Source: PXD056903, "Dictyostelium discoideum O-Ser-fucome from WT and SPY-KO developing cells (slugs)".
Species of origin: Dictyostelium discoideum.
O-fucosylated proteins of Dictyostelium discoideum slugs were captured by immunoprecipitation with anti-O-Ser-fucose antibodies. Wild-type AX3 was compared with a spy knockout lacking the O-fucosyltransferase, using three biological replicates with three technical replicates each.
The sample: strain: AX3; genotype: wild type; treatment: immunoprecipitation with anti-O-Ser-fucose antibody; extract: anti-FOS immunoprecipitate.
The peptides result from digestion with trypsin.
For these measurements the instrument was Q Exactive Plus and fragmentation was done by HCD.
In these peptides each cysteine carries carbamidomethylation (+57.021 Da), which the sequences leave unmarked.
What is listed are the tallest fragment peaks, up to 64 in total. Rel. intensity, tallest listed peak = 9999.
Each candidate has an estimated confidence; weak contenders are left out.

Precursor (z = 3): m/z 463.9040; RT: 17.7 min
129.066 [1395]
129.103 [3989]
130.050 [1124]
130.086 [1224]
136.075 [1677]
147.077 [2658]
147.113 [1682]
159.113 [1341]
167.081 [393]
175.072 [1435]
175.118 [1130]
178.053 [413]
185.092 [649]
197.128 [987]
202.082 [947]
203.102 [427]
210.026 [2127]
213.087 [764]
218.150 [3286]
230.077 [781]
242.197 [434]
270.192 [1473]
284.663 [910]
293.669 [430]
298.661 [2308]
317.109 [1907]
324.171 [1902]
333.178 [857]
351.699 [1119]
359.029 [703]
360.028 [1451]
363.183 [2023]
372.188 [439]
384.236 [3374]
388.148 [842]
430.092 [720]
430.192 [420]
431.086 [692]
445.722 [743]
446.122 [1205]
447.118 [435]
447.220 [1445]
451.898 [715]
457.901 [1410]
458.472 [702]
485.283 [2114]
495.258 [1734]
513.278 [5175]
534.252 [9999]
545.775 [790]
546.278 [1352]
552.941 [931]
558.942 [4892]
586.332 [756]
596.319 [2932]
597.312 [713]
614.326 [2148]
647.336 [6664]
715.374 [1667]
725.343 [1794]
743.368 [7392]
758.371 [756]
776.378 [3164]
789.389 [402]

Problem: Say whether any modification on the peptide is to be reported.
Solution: No, nothing to report.

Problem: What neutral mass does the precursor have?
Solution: Subtract 1.00728 from the m/z and multiply the result by 3: 1388.690 Da.

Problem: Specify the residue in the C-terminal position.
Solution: Lysine, written K.

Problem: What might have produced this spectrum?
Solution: RLNETEISNDAK
Match confidence: 99%

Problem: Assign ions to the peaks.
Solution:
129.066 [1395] none
129.103 [3989] y1-H2O+
130.050 [1124] none
130.086 [1224] y1-NH3+
136.075 [1677] none
147.077 [2658] none
147.113 [1682] y1+
159.113 [1341] none
167.081 [393] none
175.072 [1435] none
175.118 [1130] none
178.053 [413] none
185.092 [649] none
197.128 [987] none
202.082 [947] int. SN
203.102 [427] none
210.026 [2127] none
213.087 [764] none
218.150 [3286] y2+
230.077 [781] int. ND
242.197 [434] a2+
270.192 [1473] b2+
284.663 [910] none
293.669 [430] none
298.661 [2308] b5-H2O++
317.109 [1907] int. SND
324.171 [1902] y6++
333.178 [857] y3+
351.699 [1119] none
359.029 [703] none
360.028 [1451] none
363.183 [2023] b6-H2O++
372.188 [439] b6++
384.236 [3374] b3+
388.148 [842] int. SNDA
430.092 [720] none
430.192 [420] y4-NH3+
431.086 [692] none
445.722 [743] none
446.122 [1205] none
447.118 [435] none
447.220 [1445] y4+
451.898 [715] none
457.901 [1410] prec-H2O+++
458.472 [702] none
485.283 [2114] a4+
495.258 [1734] none
513.278 [5175] b4+
534.252 [9999] y5+
545.775 [790] none
546.278 [1352] none
552.941 [931] none
558.942 [4892] none
586.332 [756] a5+
596.319 [2932] b5-H2O+
597.312 [713] none
614.326 [2148] b5+
647.336 [6664] y6+
715.374 [1667] a6+
725.343 [1794] none
743.368 [7392] b6+
758.371 [756] y7-H2O+
776.378 [3164] y7+
789.389 [402] none

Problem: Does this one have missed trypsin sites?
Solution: Uncut after R1; total 1.

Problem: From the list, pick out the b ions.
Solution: b2, b3, b4, b5 and b6.

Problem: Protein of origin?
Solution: Uncharacterized protein (DDB_G0280051, Q54VG7), residues 25 to 36; number of other genes with the same peptide: 1.

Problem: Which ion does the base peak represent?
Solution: Assignment for m/z 534.252: y5+, i.e. the last 5 residues (SNDAK), charge 1+.